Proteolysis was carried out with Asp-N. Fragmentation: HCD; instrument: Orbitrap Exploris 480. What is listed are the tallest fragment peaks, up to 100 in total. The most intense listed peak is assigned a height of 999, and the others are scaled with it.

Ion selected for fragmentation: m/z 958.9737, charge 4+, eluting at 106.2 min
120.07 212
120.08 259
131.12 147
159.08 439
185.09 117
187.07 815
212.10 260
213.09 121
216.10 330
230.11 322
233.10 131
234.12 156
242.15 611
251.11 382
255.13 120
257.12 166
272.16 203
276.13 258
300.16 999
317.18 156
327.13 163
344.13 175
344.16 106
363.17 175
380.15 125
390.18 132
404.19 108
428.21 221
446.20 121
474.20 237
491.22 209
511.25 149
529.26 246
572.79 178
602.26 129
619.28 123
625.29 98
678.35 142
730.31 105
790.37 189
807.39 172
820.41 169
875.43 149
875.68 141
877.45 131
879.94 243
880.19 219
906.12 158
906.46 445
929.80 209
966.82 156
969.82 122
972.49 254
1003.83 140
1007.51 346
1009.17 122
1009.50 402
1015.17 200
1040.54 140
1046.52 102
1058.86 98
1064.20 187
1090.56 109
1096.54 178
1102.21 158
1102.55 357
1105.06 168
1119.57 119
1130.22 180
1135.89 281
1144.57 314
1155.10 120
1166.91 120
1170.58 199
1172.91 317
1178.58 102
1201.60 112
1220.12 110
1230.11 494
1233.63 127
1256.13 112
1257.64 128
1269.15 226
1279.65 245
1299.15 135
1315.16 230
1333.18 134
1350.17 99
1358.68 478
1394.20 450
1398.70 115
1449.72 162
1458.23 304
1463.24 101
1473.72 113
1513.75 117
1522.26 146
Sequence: DAIQTNFQQASAVGSSSRAQQALSELHTVEKAVEMT
Probability: 99%
Formula: C160H262N48O59S | Mass error: -1.1 ppm | Bonds covered: 23 of 35 | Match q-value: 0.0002 | Observed mass: 3831.866 Da | Order not shown by the fragments: D1-A2, S15-L23, S24-E25, K31-V33
Ion assignments: 120.07 y1, 120.08 Imm-F, 159.08 a2, 187.07 b2, 212.10 int. QT-H2O, 216.10 int. TN, 230.11 int. QT, 233.10 y2-H2O, 242.15 int. IQ, 251.11 y2, 257.12 int. QQ, 272.16 a3, 276.13 int. FQ, 300.16 b3, 344.16 int. QTN, 363.17 int. TNF, 380.15 y3, 390.18 int. NFQ, 404.19 int. FQQ, 428.21 b4, 491.22 int. QTNF, 511.25 b5-H2O, 529.26 b5, 572.79 y10^2+, 625.29 b6-H2O, 678.35 y6, 790.37 b7, 807.39 y7, 820.41 y23^3+, 906.12 y26^3+, 906.46 y8, 929.80 y27^3+, 972.49 y28^3+, 1007.51 y9, 1009.50 b29^3+, 1015.17 y29^3+, 1064.20 y30^3+, 1102.21 y31^3+, 1102.55 y31^3+ 13C, 1135.89 y32^3+, 1144.57 y10, 1178.58 y33^3+, 1201.60 y22^2+, 1230.11 y23^2+, 1257.64 y11, 1279.65 y24^2+, 1315.16 y25^2+, 1350.17 y26-NH3^2+, 1358.68 y26^2+, 1394.20 y27^2+, 1449.72 y28-NH3^2+, 1458.23 y28^2+, 1473.72 y13, 1513.75 b29^2+, 1522.26 y29^2+